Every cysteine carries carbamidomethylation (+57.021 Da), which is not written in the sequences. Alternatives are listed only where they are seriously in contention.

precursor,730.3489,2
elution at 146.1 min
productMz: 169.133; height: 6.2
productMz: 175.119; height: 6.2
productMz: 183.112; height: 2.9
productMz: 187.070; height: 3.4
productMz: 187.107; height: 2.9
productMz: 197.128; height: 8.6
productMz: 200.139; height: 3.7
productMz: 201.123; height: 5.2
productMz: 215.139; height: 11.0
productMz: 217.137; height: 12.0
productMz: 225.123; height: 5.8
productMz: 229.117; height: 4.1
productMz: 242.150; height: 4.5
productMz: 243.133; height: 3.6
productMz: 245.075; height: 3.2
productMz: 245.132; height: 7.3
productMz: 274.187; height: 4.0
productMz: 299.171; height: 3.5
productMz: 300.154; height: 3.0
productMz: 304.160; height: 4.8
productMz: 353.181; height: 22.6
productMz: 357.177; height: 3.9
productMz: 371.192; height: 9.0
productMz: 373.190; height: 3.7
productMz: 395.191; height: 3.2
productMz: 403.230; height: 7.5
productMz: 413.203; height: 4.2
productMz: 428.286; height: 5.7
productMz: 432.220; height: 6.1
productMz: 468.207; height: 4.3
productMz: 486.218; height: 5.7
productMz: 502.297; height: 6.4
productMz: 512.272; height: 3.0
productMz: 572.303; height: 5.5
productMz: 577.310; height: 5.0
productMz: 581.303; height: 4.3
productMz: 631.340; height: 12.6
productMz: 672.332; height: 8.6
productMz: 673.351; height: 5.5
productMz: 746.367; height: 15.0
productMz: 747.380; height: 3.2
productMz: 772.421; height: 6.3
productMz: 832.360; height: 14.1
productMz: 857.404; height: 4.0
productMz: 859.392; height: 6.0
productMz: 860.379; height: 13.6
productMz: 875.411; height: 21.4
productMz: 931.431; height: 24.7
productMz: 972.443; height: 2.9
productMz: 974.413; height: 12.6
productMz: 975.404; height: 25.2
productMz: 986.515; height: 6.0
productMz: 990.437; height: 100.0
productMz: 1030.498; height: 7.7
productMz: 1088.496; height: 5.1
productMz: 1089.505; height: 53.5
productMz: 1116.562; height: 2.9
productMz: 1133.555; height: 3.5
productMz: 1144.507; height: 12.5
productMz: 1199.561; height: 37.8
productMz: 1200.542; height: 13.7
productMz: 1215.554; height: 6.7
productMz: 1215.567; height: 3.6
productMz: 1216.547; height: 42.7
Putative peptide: IMAGLDEPSNGEAR
Match probability: 90%
Modified residues: none; Monoisotopic mass: 1458.6773 Da; Error: +4.1 ppm; Explained intensity: 11%; Bond coverage: 7 of 13; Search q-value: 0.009; Source protein: Energy-dependent translational throttle protein EttA (ettA, A0A6N2TA09); Taxon: Schaalia odontolytica; Residues the ladder does not order: I1-M2, E7-N10, G11-A13
Marked peaks: [(974.413, "y(9)"), (1144.507, "y(11)"), (217.137, "a(2)"), (245.132, "b(2)"), (1215.554, "y(12)"), (175.119, "y(1)"), (432.220, "y(4)"), (859.392, "y(8)"), (373.190, "b(4)")]

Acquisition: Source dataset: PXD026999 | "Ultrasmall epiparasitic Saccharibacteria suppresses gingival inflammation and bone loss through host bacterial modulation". organism=Schaalia odontolytica. Conditions of this sample: material: cell wall; medium: brain heart infusion (BHI) broth; time: 24 h growth; extract: mutanolysin-released cell wall proteins. Proteolytic enzyme: trypsin. These spectra were measured on Orbitrap Fusion.